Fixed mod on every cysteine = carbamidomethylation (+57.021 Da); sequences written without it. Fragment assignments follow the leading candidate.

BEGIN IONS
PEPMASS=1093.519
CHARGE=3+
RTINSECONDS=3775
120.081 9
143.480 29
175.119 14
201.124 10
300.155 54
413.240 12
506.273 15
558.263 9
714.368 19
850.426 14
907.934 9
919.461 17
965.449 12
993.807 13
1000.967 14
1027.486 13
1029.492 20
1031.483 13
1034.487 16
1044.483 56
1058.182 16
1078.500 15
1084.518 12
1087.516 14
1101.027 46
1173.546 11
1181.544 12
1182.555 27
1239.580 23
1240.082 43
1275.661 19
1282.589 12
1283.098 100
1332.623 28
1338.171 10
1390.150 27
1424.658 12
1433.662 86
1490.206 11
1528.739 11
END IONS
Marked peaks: 175.119 (y1 +R), 506.273 (y3 +W[+31.9898]L), 919.461 (y7), 1034.487 (y8 +D), 1275.661 (y10 +LK), 850.426 (y14++), 907.934 (y15++ +D), 965.449 (y16++ +D), 1000.967 (y17++ +A), 1044.483 (y18++ +S), 1101.027 (y19++ +I), 1182.555 (y20++ +Y), 1239.580 (y21++ +N), 1283.098 (y22++ +S), 1332.623 (y23++ +V), 1390.150 (y24++ +D), 1433.662 (y25++ +S), 1490.206 (y26++ +L), 993.807 (y26+++), 300.155 (b3 +ADL), 413.240 (b4 +L), 714.368 (b7 +SDV), 1078.500 (b10 +SNY), 1173.546 (y20-H2O++), 1424.658 (y25-H2O++), 1087.516 (p-H2O+++), 201.124 (internal LS), 1240.082 (y21++ M+1)
Leading candidate: ADLLSDVSNYISADDTAHDLKDANIDW[+31.9898]LR [good]
Formula: C140H216N38O53
Calculated monoisotopic mass: 3277.5375 Da
Explained intensity: 82%
Cleavages seen: 18 of 28
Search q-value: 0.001
Protein: Condensin complex subunit dpy-26 (dpy-26, G5EGE9)
Position in protein: 235-263
Taxon: Caenorhabditis elegans
Neutral mass: 3277.535 Da

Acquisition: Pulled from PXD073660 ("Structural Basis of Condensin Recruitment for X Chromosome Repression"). Biological source: Caenorhabditis elegans. The sample: treatment: BS3 cross-linking; dose: 0.5 mM BS3; extract: in-gel trypsin digest of cross-linked bands. For digestion, trypsin was used. Measurements were performed with Orbitrap Ascend as the instrument.